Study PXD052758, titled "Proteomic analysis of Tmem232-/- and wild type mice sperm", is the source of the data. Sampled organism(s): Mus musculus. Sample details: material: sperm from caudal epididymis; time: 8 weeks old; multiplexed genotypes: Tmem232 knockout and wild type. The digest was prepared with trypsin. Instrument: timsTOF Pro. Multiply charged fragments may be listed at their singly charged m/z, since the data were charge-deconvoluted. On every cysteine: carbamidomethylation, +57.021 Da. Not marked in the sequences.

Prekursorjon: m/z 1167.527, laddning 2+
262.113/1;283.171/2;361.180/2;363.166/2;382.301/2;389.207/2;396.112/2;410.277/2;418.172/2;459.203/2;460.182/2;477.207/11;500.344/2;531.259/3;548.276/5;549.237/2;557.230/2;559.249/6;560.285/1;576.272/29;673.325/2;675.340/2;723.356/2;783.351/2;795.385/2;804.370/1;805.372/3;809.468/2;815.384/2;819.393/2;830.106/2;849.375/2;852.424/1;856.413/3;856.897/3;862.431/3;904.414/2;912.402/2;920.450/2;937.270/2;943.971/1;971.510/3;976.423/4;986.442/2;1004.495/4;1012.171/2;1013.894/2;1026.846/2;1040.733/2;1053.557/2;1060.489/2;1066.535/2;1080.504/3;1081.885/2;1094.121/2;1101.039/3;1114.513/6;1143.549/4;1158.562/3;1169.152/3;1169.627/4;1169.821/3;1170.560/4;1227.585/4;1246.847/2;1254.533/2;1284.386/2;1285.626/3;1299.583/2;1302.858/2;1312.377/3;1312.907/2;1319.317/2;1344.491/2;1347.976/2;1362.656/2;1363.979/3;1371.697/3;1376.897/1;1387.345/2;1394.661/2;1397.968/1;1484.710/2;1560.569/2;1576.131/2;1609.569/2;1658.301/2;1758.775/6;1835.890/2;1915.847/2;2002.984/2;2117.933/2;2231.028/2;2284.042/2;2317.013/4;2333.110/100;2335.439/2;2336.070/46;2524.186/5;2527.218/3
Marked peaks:
576.272  b5
477.207  b4
1758.775  y15
559.249  b5-NH3
976.423  y9
1227.585  b10
1080.504  b9
1254.533  y11
986.442  y17²⁺
459.203  b4-H2O
363.166  b3
460.182  b4-NH3
673.325  b6
804.370  b7
Ranked matches: {"SQFNVPMLYFMGDDDGQLEK": 0.75, "anything else": 0.25}